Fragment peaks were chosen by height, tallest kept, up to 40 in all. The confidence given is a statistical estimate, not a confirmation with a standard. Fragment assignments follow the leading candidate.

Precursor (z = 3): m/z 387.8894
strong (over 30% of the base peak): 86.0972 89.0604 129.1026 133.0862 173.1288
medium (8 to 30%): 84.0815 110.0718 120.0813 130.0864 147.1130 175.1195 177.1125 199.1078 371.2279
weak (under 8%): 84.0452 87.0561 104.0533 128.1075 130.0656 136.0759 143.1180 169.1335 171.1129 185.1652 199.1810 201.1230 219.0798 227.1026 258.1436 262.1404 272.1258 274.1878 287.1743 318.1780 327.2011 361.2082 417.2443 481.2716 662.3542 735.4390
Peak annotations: immonium L/I at 86.10, a2 at 173.13, y1-H2O at 129.10, immonium K-NH3 at 84.08, immonium F at 120.08, y1 at 147.11, y1-NH3 at 130.09, internal PE-CO at 199.11, b2 at 201.12, y2 at 262.14, immonium E-H2O at 84.05, y8²⁺ at 481.27, internal PE at 227.10, y3 at 361.21, y6 at 735.44, internal EK at 258.14
Call: SIPEKFVVDK
How sure: 0.99
Modified residues: none
Theoretical neutral mass: 1160.6441 Da
Mass error: +1.9 ppm
Matched intensity: 57%
Protein: Volume-regulated anion channel subunit LRRC8C (Lrrc8c, Q8R502)
Location: 215-224
Taxon: Mus musculus
Neutral mass: 1160.646 Da

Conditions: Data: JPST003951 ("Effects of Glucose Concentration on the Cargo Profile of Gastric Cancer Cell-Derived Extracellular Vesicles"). Source species: Mus musculus. Sample conditions: strain: GAN-KP gastric cancer cells; material: extracellular vesicles from conditioned medium. The peptides come from proteins digested with trypsin. Source instrument: Q Exactive.